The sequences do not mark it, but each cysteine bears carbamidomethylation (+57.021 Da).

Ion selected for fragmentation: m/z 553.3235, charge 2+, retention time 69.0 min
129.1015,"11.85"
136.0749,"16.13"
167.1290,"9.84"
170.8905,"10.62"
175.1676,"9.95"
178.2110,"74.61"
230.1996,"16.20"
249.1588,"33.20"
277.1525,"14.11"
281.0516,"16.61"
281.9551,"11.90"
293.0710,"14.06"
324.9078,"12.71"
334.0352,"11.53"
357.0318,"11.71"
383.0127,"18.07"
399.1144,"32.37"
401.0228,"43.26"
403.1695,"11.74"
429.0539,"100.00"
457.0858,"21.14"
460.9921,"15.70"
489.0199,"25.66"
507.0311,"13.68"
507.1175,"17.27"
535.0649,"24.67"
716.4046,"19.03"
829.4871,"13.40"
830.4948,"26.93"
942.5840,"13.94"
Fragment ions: 136.0749 = imm. Y, 249.1588 = a2+, 277.1525 = b2+, 716.4046 = y5+, 829.4871 = y6+, 942.5840 = y7+
Top hit: YLLLEWLR (confidence 90%)
Chemical formula: C55H84N12O12
Theoretical neutral mass: 1104.6332 Da
Error: -0.6 ppm
Precursor neutral mass: 1104.632 Da
Residues whose order the peaks leave open: L4-R8

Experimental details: Organism: Mycolicibacterium smegmatis. Recorded for this sample: material: cells; genotype: CarD-FLAG; treatment: anhydrotetracycline induction; dose: 1 ng/mL anhydrotetracycline; time: exponential phase (6 h); medium: Middlebrook 7H9 with 0.2% glycerol and 0.05% Tween 80; extract: anti-FLAG immunoprecipitation eluate. Enzyme: trypsin. Acquisition: HCD on Orbitrap Fusion Lumos.